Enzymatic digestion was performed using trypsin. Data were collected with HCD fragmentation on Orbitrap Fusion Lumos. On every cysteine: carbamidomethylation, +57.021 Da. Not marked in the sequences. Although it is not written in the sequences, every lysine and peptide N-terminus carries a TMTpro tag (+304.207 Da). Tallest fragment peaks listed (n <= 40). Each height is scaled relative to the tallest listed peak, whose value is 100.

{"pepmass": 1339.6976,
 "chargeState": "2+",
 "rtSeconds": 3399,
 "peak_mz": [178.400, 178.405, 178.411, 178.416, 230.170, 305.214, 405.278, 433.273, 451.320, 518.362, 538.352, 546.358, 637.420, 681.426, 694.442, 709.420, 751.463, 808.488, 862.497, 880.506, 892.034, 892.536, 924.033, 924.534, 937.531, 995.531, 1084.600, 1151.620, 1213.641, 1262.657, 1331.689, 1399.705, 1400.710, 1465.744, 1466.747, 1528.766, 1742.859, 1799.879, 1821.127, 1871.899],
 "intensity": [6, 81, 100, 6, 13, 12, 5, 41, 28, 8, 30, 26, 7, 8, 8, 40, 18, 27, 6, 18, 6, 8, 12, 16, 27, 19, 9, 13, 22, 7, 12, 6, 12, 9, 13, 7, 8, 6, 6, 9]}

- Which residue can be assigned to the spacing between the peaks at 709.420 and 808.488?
  Measured gap 99.068 versus residue mass 99.068: a match to valine (V).

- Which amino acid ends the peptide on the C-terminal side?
  The residue is lysine (K).

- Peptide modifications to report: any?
  None.

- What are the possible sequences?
  QLYVEFEGEQGVDEGGVSK
How sure: confident, 99%
Runners-up: -

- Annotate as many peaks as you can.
  451.320  y1
538.352  y2
637.420  y3
694.442  y4
751.463  y5
880.506  y6
995.531  y7
1151.620  y9
1465.744  y12
433.273  b1
546.358  b2
709.420  b3
808.488  b4
937.531  b5
1084.600  b6
1213.641  b7
1399.705  b9
862.497  y6-H2O
1262.657  y10-NH3
405.278  a1
518.362  a2
681.426  a3
305.214  intact tag
1466.747  y12 M+1